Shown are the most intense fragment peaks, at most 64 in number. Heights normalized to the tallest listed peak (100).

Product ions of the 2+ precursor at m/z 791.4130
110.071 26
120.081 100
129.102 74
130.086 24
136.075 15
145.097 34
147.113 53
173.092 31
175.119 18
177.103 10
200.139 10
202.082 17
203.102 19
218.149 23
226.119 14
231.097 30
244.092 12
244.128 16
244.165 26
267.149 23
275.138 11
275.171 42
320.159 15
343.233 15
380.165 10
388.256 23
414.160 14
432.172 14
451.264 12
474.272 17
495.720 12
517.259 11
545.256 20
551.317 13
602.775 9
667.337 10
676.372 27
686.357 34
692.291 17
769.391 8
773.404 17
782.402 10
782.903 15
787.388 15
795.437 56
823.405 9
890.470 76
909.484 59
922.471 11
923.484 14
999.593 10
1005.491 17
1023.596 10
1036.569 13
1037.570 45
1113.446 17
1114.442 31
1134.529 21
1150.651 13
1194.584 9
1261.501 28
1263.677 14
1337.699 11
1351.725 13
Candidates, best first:
1. TESNLKNPFYIGAK, probable, 90%
Modifications: none
Intensity explained: 54%
Bond coverage: 10 of 13
Residues whose order the peaks leave open: T1-E2, S3-N4, P8-F9
Annotation:
110.071 26 ?
120.081 100 imm F
129.102 74 y1-18
130.086 24 y1-17
136.075 15 imm Y
145.097 34 ?
147.113 53 y1
173.092 31 ?
175.119 18 ?
177.103 10 ?
200.139 10 y2-18
202.082 17 int(SN)
203.102 19 a2
218.149 23 y2
226.119 14 ?
231.097 30 b2
244.092 12 ?
244.128 16 ?
244.165 26 ?
267.149 23 ?
275.138 11 ?
275.171 42 y3
320.159 15 ?
343.233 15 ?
380.165 10 ?
388.256 23 y4
414.160 14 b4-18
432.172 14 b4
451.264 12 ?
474.272 17 ?
495.720 12 ?
517.259 11 a5
545.256 20 b5
551.317 13 y5
602.775 9 ?
667.337 10 ?
676.372 27 y12(2+)
686.357 34 ?
692.291 17 ?
769.391 8 b7-18
773.404 17 ?
782.402 10 precursor-18(2+)
782.903 15 precursor-17(2+)
787.388 15 b7
795.437 56 y7
823.405 9 ?
890.470 76 ?
909.484 59 y8
922.471 11 ?
923.484 14 ?
999.593 10 ?
1005.491 17 ?
1023.596 10 ?
1036.569 13 ?
1037.570 45 y9
1113.446 17 ?
1114.442 31 ?
1134.529 21 ?
1150.651 13 y10
1194.584 9 b10
1261.501 28 ?
1263.677 14 ?
1337.699 11 ?
1351.725 13 y12

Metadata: Sample source (organism): Maribacter sp. MAR_2009_72. Experimental condition: strain: MAR_2009_72 (DSM 29384); material: cells; medium: HaHa_100V with 0.3 g/L casamino acids; treatment: galactose; dose: 2 g/L; time: harvest at OD600 0.25. Protein cleavage by trypsin. Instrument: Q Exactive HF, HCD.